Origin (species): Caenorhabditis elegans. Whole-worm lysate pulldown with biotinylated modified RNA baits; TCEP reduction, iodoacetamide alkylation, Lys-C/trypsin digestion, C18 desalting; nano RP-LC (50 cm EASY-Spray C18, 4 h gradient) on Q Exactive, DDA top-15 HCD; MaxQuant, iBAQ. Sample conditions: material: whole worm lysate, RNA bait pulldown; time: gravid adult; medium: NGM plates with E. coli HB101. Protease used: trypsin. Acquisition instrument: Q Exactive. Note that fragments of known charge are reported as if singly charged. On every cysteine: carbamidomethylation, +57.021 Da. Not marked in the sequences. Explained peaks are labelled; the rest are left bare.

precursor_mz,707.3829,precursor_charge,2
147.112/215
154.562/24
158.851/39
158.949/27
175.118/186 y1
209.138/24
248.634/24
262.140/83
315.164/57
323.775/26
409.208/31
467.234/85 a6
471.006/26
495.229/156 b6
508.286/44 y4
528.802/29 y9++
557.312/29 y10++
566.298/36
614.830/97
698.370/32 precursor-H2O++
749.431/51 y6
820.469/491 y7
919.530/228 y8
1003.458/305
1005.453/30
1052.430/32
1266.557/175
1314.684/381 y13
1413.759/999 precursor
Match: VSGGGHVAQIYAVR
Probability: 0.99
Mods: none
Precursor mass error: -0.8 ppm
Explained intensity: 68%
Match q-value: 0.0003
Protein's organism: Caenorhabditis elegans
Neutral mass: 1412.751 Da
Order not shown by the fragments: S2-G4, Q9-I10, Y11-V13